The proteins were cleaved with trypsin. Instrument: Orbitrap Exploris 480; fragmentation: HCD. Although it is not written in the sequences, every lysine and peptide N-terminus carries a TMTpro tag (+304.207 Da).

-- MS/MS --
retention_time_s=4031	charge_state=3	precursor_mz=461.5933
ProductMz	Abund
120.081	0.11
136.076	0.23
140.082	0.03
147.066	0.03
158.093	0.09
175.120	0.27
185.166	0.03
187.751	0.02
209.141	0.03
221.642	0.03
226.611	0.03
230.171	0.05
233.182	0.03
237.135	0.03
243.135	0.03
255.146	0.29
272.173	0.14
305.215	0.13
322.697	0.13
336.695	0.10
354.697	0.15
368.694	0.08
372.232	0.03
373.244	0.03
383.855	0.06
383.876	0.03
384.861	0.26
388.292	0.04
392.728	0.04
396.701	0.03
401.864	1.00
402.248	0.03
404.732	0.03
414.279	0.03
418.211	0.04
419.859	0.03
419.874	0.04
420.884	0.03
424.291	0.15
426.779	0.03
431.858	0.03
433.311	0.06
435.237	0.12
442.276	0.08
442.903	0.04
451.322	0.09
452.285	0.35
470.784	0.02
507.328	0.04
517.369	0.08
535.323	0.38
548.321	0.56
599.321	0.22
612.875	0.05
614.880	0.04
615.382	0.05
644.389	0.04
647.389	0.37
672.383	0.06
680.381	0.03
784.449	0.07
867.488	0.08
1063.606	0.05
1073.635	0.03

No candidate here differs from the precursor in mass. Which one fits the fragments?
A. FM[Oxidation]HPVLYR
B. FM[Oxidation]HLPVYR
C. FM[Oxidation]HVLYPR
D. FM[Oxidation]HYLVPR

Choice C (FM[Oxidation]HVLYPR). b and y ions with a match: 7 for A, 7 for B, 10 for C and 8 for D.

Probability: 99%
Peaks accounted for: 120.08 imm(F), 136.08 imm(Y), 158.09 y1-NH3, 175.12 y1, 209.14 internal HV-CO, 237.14 internal HV, 255.15 y2-NH3, 272.17 y2, 305.22 intact tag, 368.69 b3²⁺, 392.73 y6²⁺, 418.21 y3-NH3, 424.29 a1, 435.24 y3, 452.29 b1, 535.32 b2-CH4SO, 548.32 y4, 599.32 b2, 647.39 y5, 672.38 b3-CH4SO, 784.45 y6, 867.49 y7-CH4SO